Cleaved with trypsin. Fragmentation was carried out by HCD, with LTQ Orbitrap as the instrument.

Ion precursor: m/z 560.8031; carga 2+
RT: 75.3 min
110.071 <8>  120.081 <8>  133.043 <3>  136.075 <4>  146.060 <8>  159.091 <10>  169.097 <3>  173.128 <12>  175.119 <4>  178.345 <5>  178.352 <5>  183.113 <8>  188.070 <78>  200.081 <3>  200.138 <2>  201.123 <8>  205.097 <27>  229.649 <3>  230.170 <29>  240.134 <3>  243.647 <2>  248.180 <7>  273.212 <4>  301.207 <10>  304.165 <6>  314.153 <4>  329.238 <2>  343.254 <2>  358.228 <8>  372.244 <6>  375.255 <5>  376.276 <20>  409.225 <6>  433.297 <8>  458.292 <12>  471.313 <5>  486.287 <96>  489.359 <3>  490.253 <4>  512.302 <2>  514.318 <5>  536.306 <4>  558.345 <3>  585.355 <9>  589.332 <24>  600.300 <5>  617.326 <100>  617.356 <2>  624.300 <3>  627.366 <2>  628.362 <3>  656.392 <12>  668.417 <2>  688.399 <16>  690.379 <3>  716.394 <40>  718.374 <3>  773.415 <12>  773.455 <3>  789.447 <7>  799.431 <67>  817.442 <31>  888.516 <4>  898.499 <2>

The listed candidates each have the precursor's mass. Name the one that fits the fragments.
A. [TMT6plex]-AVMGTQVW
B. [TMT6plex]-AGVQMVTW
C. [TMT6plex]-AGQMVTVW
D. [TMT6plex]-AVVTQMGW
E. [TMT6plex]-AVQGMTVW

It's C: [TMT6plex]-AGQMVTVW. For the b and y ions, the match counts are 4 for A, 5 for B, 8 for C, 2 for D and 6 for E.

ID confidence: 99%
Ion assignments: 205.097: y1+; 304.165: y2+; 301.207: b1+; 358.228: b2+; 486.287: b3+; 617.326: b4+; 716.394: b5+; 817.442: b6+; 600.300: b4-NH3+; 799.431: b6-H2O+; 898.499: b7-H2O+; 273.212: a1+; 458.292: a3+; 589.332: a4+; 688.399: a5+; 789.447: a6+; 173.128: VT-CO internal; 183.113: VT-H2O internal; 201.123: VT internal; 159.091: Imm-W; 230.170: tag ion